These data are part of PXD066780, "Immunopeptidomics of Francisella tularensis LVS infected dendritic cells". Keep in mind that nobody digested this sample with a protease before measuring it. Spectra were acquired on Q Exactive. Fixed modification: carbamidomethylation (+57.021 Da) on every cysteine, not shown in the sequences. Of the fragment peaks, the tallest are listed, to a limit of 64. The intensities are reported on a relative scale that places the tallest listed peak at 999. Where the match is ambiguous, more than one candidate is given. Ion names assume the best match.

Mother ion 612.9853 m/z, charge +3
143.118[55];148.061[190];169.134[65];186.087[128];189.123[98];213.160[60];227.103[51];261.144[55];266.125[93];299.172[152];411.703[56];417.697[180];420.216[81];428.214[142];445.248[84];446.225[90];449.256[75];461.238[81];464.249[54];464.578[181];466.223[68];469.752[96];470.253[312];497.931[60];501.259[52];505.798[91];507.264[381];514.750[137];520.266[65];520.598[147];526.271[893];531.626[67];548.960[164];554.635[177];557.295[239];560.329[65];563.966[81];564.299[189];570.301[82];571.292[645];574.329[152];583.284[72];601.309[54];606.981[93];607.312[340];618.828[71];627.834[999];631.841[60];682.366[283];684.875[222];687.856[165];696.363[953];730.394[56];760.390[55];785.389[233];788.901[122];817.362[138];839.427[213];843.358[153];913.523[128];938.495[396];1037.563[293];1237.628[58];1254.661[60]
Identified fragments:
583.28: y5
696.36: y6
788.90: y14++
1254.66: b11
445.25: y8-NH3++
606.98: parent-H2O+++
607.31: parent-NH3+++
Peptide: LFPVTEEDPILSSFSR (confidence 0.60)
Precursor neutral mass: 1835.934 Da